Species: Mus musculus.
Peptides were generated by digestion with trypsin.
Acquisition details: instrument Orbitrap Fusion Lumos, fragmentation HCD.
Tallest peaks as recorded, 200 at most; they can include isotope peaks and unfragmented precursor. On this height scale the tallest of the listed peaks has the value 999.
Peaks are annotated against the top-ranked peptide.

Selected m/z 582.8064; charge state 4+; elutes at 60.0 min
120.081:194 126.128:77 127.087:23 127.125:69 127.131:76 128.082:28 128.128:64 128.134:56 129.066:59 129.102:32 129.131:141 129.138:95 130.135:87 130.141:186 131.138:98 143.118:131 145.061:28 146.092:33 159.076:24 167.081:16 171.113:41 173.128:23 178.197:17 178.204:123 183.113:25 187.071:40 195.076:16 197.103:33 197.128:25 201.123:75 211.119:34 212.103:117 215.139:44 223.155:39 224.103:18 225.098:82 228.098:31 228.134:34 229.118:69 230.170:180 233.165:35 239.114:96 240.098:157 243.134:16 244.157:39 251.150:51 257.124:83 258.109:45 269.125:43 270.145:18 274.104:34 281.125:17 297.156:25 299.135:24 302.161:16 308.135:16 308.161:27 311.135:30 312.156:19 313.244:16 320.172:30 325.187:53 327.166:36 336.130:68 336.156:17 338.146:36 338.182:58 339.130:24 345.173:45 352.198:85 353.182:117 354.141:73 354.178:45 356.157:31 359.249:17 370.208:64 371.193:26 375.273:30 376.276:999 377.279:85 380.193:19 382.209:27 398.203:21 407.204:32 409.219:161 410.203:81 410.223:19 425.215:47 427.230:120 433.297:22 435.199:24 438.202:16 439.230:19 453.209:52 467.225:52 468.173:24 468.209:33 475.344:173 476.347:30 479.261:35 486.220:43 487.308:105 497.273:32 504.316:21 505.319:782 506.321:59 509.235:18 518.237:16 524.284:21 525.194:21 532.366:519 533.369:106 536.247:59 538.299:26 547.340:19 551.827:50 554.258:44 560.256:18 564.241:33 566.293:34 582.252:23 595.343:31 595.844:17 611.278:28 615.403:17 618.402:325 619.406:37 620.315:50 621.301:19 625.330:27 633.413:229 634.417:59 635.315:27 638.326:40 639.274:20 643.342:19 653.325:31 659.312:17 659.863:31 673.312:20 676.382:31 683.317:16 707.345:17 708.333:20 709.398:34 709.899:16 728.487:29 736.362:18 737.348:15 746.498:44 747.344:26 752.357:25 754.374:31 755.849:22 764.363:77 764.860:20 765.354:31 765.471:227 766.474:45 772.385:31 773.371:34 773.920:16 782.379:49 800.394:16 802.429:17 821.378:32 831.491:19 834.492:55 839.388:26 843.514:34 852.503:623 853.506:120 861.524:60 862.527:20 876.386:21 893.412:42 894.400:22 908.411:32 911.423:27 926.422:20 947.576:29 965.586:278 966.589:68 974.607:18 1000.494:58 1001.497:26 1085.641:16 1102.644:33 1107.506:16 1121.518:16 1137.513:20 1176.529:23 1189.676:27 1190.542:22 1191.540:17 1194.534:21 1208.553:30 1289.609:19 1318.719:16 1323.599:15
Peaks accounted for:
120.081,F immonium
126.128,reporter
127.125,reporter
127.131,reporter
128.128,reporter
128.134,reporter
129.131,reporter
129.138,reporter
130.135,reporter
130.141,reporter
131.138,reporter
143.118,int(LG-CO)
145.061,int(SG)
159.076,int(GE-CO)
171.113,int(LG)
173.128,int(LS-CO)
183.113,int(LS-H2O)
187.071,int(GE)
197.103,int(SH-CO)
201.123,int(LS)
212.103,int(PN)
215.139,int(LE-CO)
223.155,int(HL-CO)
225.098,int(SH)
229.118,int(EV)
230.170,cleaved tag
239.114,b2-H2O
240.098,b2-NH3
243.134,int(LE)
244.157,y2-H2O^2
251.150,int(HL)
257.124,b2
269.125,int(GPN)
274.104,int(SGE)
281.125,int(PNS-H2O)
299.135,int(PNS)
320.172,int(SHL-H2O)
336.130,int(ESH-H2O)
338.182,int(SHL)
352.198,b3-H2O
353.182,b3-NH3
354.141,int(ESH)
356.157,int(GPNS)
359.249,y1-NH3
370.208,b3
376.276,y1
377.279,y1 13C
382.209,int(LGPN)
409.219,b4-H2O
410.203,b4-NH3
410.223,b4-H2O 13C
425.215,int(SHLS)
427.230,b4
453.209,int(VESH)
467.225,int(ESHL)
487.308,y2-H2O
505.319,y2
506.321,y2 13C
524.284,b5
551.827,y7^2
595.343,y8^2
595.844,y8^2 13C
618.402,y3
619.406,y3 13C
620.315,b6-H2O
621.301,b6-NH3
638.326,b6
659.863,y9^2
673.312,b13-H2O^2
707.345,b7-H2O
708.333,b7-NH3
709.398,y10^2
709.899,y10^2 13C
764.363,b8-H2O
765.354,b8-NH3
765.471,y4
766.474,y4 13C
773.371,b15-H2O^2
773.920,y11^2
782.379,b8
802.429,y12^2
834.492,y5-H2O
852.503,y5
853.506,y5 13C
893.412,b9-H2O
894.400,b9-NH3
911.423,b9
947.576,y6-H2O
965.586,y6
966.589,y6 13C
1102.644,y7
1121.518,b11-H2O
1189.676,y8
1208.553,b12-H2O
1318.719,y9
Suggested sequence: QQLGPNSGEVESHLSFLEK(+229.16) (99%)
PTMs: a TMT 6/10/11-plex tag on K19; Formula: C99[13C]4H163N26[15N]O34; Monoisotopic mass: 2327.1960 Da; Explained intensity: 69%; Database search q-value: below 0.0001; Taxon: Mus musculus; Stretches of unproven order: none